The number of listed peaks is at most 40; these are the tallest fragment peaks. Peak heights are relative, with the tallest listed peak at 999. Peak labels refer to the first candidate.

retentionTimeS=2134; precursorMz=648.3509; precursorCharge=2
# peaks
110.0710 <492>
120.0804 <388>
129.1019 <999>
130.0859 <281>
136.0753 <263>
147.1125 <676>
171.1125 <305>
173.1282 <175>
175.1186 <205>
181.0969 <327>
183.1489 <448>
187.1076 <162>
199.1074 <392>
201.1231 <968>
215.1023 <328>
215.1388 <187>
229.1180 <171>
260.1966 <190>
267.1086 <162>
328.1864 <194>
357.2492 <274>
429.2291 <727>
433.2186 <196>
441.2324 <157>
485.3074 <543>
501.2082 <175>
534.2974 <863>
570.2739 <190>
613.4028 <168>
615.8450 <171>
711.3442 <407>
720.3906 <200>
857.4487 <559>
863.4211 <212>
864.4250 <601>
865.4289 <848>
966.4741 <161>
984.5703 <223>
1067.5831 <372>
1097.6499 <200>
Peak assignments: [(147.11, "y1 +K"), (260.20, "y2 +L"), (357.25, "y3 +P"), (720.39, "y6 +EYA"), (857.45, "y7 +H"), (429.23, "y7²⁺"), (1067.58, "y9 +PI"), (534.30, "y9²⁺"), (229.12, "b2 +DI"), (129.10, "y1-H2O"), (130.09, "y1-NH3"), (201.12, "a2"), (267.11, "int(HE)"), (501.21, "int(HEYA)"), (711.34, "int(PIHEYA)"), (110.07, "imm(H)"), (136.08, "imm(Y)")]
Best candidate: DIPIHEYAPLK (near certain)
PTMs: none
Bond coverage: 6 of 10
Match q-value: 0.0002
Taxon: Prevotella intermedia
Neutral mass: 1294.687 Da

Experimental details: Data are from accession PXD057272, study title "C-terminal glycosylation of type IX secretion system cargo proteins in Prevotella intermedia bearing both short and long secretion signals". Organism of origin: Prevotella intermedia ATCC 25611 = DSM 20706. The sample: strain: ATCC 25611; medium: brain-heart infusion and tryptic soy broth with hemin, vitamin K and cysteine; time: 24 h growth. Proteins were digested with trypsin. The measurements were made on Orbitrap Fusion Lumos.